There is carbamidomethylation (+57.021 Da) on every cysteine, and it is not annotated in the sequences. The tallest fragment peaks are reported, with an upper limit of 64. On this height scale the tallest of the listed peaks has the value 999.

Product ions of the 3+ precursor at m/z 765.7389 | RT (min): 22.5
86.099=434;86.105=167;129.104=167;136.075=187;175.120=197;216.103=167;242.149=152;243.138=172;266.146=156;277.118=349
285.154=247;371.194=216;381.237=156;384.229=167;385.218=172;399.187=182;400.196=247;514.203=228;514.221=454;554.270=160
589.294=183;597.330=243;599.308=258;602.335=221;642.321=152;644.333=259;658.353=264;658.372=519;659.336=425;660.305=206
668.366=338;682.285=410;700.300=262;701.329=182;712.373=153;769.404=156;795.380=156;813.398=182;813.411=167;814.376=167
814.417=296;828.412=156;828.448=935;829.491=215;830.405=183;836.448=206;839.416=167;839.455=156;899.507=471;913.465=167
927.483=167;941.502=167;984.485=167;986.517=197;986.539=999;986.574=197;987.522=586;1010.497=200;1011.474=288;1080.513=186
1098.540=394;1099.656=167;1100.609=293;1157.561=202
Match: PSDVDSVILGNVLSAGLGQNIAR (prob. 85%); alternatively something else (prob. 15%)
Mods: none
Theoretical neutral mass: 2294.2230 Da
Mass error: -12.3 ppm
Intensity explained: 27%
Backbone bonds with an ion: 7 of 22
Measured neutral mass: 2294.195 Da
Interpreted peaks: {"986.539": "y10+", "658.372": "y6+", "899.507": "y9+", "514.221": "b5+", "86.099": "imm. L/I", "285.154": "LGN internal", "371.194": "a4+", "175.120": "y1+", "1080.513": "b11-NH3+", "399.187": "b4+", "813.398": "b8+", "795.380": "b8-H2O+", "242.149": "AGL internal"}

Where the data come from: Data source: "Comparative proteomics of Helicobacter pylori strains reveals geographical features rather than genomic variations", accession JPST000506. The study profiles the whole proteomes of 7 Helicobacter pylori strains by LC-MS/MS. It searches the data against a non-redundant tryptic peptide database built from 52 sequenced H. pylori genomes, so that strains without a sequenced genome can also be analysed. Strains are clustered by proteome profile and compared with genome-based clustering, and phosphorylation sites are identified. Conditions of this sample: organism: Helicobacter pylori. The digest was prepared with trypsin.